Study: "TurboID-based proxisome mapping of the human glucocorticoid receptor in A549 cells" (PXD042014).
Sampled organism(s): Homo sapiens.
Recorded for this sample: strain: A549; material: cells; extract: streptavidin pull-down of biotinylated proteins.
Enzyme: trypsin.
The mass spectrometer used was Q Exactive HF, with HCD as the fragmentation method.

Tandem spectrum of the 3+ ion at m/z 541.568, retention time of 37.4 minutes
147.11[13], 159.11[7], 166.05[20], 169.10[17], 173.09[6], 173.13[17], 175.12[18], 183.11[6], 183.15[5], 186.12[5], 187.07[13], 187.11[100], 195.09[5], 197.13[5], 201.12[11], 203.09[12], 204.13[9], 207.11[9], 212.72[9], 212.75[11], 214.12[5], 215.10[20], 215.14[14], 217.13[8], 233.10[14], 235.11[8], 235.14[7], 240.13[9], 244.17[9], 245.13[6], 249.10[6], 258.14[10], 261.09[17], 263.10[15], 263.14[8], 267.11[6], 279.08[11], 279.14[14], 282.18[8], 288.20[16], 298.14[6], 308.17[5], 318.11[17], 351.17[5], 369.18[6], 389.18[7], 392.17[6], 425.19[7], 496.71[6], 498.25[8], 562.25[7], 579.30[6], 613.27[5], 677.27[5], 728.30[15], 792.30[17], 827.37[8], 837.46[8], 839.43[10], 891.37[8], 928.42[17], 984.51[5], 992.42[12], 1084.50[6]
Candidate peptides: {"DVMEGVTVDDHM[Oxidation]MK": "50%", "DVMEGVTVDDHMM[Oxidation]K": "50%"}
Taxon: Homo sapiens
Neutral mass: 1621.682 Da
Matched peaks, assuming the first: 147.11 = y1, 425.19 = y3, 562.25 = y4, 677.27 = y5, 792.30 = y6, 891.37 = y7, 992.42 = y8, 496.71 = y8(2+), 215.10 = b2, 498.25 = y4-64, 728.30 = y6-64, 827.37 = y7-64, 928.42 = y8-64, 613.27 = b6-18, 187.11 = a2, 240.13 = internal GVT-18, 258.14 = internal GVT, 318.11 = internal MEG